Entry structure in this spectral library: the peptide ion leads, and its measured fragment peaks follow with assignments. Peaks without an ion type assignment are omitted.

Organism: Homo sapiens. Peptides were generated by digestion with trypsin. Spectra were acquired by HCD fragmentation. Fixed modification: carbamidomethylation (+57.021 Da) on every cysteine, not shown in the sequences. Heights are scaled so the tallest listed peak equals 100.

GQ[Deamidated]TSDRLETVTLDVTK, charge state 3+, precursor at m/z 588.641
1) 159.077, 100 (a_2)
2) 187.073, 85 (b_2)
3) 676.391, 67 (y_6)
4) 248.162, 57 (y_2)
5) 789.428, 51 (y_14++)
6) 147.114, 46 (y_1)
7) 129.103, 36 (y_1-H2O)
8) 173.130, 32 (int TV-CO)
9) 347.231, 29 (y_3)
10) 102.056, 28 (immonium E)
11) 739.405, 26 (y_13++ iso1)
12) 330.168, 26 (int ETV)
13) 130.087, 24 (y_1-NH3)
14) 738.903, 23 (y_13++)
15) 462.259, 23 (y_4)
16) 201.124, 23 (int TV)
17) 575.344, 23 (y_5)
18) 187.145, 20 (int TL-CO)
19) 215.140, 18 (int TL)
20) 230.151, 13 (y_2-H2O)
21) 775.460, 12 (y_7)
22) 876.513, 12 (y_8)
23) 888.412, 11 (b_8)
24) 971.448, 11 (b_9-H2O)
Confidence in the match: very strong

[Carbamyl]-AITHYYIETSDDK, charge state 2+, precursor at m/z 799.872
1) 129.102, 100 (y_1-H2O)
2) 1133.497, 75 (y_9)
3) 136.076, 74 (immonium Y)
4) 228.134, 71 (b_2)
5) 147.113, 69 (y_1)
6) 565.244, 65 (y_5)
7) 262.139, 64 (y_2)
8) 970.435, 59 (y_8)
9) 807.372, 55 (y_7)
10) 464.199, 47 (y_4)
11) 466.242, 45 (b_4)
12) 239.114, 45 (int TH)
13) 130.086, 38 (y_1-NH3)
14) 635.782, 38 (y_10++)
15) 301.128, 35 (int HY)
16) 694.286, 35 (y_6)
17) 629.301, 32 (b_5)
18) 448.229, 29 (b_4-H2O)
19) 402.177, 29 (int THY)
20) 792.372, 27 (b_6)
21) 1270.557, 26 (y_10)
22) 377.165, 25 (y_3)
23) 676.275, 23 (y_6-H2O)
24) 273.134, 22 (int HY-CO)
25) 446.186, 22 (y_4-H2O)
Confidence in the match: very strong